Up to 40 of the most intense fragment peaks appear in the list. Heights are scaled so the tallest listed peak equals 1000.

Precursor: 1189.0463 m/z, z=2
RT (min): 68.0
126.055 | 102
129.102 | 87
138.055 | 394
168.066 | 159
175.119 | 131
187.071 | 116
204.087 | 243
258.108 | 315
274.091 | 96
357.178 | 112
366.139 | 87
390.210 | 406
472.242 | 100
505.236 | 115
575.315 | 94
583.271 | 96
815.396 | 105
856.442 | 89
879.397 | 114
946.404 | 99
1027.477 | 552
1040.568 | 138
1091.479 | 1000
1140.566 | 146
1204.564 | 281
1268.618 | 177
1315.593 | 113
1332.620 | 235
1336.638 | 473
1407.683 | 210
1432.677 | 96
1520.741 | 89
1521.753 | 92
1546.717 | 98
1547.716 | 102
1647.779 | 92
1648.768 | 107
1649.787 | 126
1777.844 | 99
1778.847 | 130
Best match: GEALTEETDVQLPDNM[Oxidation]IDGSAR 99%
Modified residues: oxidation on M16
Calculated mass: 2376.0751 Da
Mass error: +1.2 ppm
Share of listed intensity explained: 61%
Bonds covered: 13 of 21
Observed mass: 2376.078 Da
Order not fixed by the main ion series: G1-E2, L4-T5, P13-D14, N15-I17, G19-A21
Interpreted peaks: 175.119 -> y1 | 390.210 -> y4 | 505.236 -> y5 | 879.397 -> y8 | 1091.479 -> y10 | 1204.564 -> y11 | 1332.620 -> y12 | 1546.717 -> y14 | 1647.779 -> y15 | 187.071 -> b2 | 258.108 -> b3 | 472.242 -> b5 | 946.404 -> b9 | 815.396 -> y8-CH4SO | 1027.477 -> y10-CH4SO | 1140.566 -> y11-CH4SO | 1268.618 -> y12-CH4SO | 1315.593 -> y12-NH3 | 583.271 -> b6-H2O | 1547.716 -> y14 isotope | 1648.768 -> y15 isotope

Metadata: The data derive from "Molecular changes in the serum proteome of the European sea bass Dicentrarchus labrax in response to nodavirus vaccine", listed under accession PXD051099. The sample material stems from Dicentrarchus labrax. Experimental condition: material: blood serum. Digestion: trypsin. MS used: Orbitrap Exploris 480.